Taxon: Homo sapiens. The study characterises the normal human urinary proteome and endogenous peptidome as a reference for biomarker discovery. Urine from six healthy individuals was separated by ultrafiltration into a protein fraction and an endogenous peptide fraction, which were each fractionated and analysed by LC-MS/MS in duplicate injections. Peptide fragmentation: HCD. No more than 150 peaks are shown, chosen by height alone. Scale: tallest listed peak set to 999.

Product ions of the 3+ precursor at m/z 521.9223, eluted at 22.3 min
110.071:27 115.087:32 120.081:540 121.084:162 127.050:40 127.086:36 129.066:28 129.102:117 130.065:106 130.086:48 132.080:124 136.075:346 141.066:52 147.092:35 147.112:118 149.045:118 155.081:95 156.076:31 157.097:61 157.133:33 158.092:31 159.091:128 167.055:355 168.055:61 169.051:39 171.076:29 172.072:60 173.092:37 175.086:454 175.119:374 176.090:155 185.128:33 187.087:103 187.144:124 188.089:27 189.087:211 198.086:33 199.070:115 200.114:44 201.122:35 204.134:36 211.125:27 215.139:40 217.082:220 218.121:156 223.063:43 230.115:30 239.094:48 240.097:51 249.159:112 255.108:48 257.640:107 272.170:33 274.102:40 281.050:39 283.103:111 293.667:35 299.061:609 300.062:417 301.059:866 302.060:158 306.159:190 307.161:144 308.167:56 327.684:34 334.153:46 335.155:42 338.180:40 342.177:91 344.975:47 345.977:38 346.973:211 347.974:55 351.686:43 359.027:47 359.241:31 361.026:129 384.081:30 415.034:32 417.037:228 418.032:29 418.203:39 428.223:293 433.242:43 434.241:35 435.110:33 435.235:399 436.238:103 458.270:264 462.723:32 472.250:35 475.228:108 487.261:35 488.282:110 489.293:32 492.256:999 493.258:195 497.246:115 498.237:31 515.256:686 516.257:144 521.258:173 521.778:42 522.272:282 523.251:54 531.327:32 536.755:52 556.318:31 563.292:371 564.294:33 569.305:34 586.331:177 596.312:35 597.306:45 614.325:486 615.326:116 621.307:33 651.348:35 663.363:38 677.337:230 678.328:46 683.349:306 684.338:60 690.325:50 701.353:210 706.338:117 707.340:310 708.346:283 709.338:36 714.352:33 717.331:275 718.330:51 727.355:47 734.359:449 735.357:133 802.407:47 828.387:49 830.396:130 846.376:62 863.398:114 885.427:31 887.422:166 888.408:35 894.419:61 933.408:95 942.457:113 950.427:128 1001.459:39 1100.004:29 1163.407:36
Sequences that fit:
#1 (carb)-RIDSVSEGNAGPYR: almost certain, 99%
Modified residues: carbamylation on the N-terminus
Elemental formula: C64H102N22O24
Calculated mass: 1562.7437 Da
Share of listed intensity explained: 47%
Cleavages seen: 12 of 13
Stretches of unproven order: I2-D3
Identified fragments:
m/z 175.119: y1
m/z 338.180: y2
m/z 435.235: y3
m/z 218.121: y3 2+
m/z 492.256: y4
m/z 563.292: y5
m/z 677.337: y6
m/z 734.359: y7
m/z 863.398: y8
m/z 950.427: y9
m/z 200.114: b1
m/z 428.223: b3
m/z 515.256: b4
m/z 614.325: b5
m/z 701.353: b6
m/z 830.396: b7
m/z 887.422: b8
m/z 1001.459: b9
m/z 536.755: b10 2+
m/z 158.092: y1-NH3
m/z 418.203: y3-NH3
m/z 475.228: y4-NH3
m/z 717.331: y7-NH3
m/z 846.376: y8-NH3
m/z 933.408: y9-NH3
m/z 497.246: b4-H2O
m/z 498.237: b4-NH3
m/z 596.312: b5-H2O
m/z 597.306: b5-NH3
m/z 683.349: b6-H2O
m/z 684.338: b6-NH3
m/z 342.177: b6-H2O 2+
m/z 487.261: a4
m/z 586.331: a5
m/z 802.407: a7
m/z 127.086: internal GP-CO
m/z 129.066: internal AG
m/z 155.081: internal GP
m/z 172.072: internal GN
m/z 189.087: internal SE-CO
m/z 199.070: internal SE-H2O
m/z 217.082: internal SE
m/z 274.102: internal SEG
m/z 136.075: imm(Y)
m/z 436.238: y3 isotope
m/z 493.258: y4 isotope
m/z 516.257: b4 isotope
m/z 564.294: y5 isotope
m/z 615.326: b5 isotope
m/z 718.330: y7-NH3 isotope
m/z 735.357: y7 isotope